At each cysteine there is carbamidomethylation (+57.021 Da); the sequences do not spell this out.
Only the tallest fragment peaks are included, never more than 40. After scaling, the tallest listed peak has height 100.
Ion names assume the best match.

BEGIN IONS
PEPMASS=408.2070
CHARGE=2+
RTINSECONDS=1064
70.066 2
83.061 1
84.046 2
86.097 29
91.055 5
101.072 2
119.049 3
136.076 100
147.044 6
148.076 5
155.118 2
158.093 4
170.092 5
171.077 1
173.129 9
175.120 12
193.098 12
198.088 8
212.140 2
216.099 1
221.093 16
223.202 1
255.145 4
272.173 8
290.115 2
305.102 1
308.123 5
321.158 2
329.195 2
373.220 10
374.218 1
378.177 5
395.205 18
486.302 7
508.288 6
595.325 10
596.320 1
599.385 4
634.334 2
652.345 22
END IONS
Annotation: L/I immonium (86.097), Y immonium (136.076), y1-NH3 (158.093), y1 (175.120), a2 (193.098), b2 (221.093), b3-H2O (290.115), b3 (308.123), y2-NH3 (321.158), y3-NH3 (378.177), y3 (395.205), y4 (508.288), y5 (595.325), y6-H2O (634.334), y6 (652.345)
Best candidate: YGSIGYR (firm)
Modifications: none
Elemental formula: C37H54N10O11
Calculated mass: 814.3974 Da
Error: +2.6 ppm
Matched intensity: 72%
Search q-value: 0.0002
Protein: Phenylalanine--tRNA ligase alpha subunit (SMACR_09396, A0A8S8ZH54)
Protein positions: 321-327
Species: Sordaria macrospora
Observed mass: 814.399 Da
Residues the ladder does not order: G5-Y6

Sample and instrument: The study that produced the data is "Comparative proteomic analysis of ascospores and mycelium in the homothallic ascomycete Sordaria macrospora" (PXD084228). Source species: Sordaria macrospora. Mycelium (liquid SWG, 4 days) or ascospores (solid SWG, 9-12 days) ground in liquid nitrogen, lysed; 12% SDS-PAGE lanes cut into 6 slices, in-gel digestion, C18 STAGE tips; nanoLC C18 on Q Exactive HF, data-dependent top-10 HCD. Conditions of this sample: genotype: wild type; medium: SWG medium. Proteins were digested with trypsin. MS/MS on Q Exactive HF, fragmentation by HCD.